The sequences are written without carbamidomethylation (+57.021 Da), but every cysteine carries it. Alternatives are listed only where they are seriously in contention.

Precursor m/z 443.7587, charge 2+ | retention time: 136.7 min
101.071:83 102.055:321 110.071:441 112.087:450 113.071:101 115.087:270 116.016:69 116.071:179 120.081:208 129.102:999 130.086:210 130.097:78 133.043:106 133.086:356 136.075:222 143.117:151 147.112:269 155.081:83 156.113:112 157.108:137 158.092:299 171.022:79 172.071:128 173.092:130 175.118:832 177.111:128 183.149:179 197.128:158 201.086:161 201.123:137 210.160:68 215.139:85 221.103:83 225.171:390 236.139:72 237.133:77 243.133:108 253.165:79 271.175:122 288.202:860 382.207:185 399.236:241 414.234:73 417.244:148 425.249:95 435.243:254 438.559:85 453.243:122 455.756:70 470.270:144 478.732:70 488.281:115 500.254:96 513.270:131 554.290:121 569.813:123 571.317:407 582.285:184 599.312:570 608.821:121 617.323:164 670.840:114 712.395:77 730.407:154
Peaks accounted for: 175.12 y1 +R, 288.20 y2 +L, 417.24 y3 +E, 488.28 y4 +A, 617.32 y5 +E, 730.41 y6 +I, 399.24 b3 +RIE, 470.27 b4 +A, 599.31 b5 +E, 712.40 b6 +L, 157.11 y1-H2O, 158.09 y1-NH3, 271.18 y2-NH3, 253.17 b2-NH3, 382.21 b3-NH3, 453.24 b4-NH3, 582.29 b5-NH3, 571.32 a5, 435.24 p-NH3^2+, 102.06 immonium E, 112.09 immonium R-NH3
First choice: RIEAELR [50%]; or RLEAELR [50%]

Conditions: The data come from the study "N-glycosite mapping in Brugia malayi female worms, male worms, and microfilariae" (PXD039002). Taxon: Brugia malayi. Sample conditions: material: whole worms; time: adult male; treatment: PNGase F deglycosylation in 18O water; extract: total tryptic peptides (no enrichment). The proteins were cleaved with trypsin. The instrument used was Q Exactive.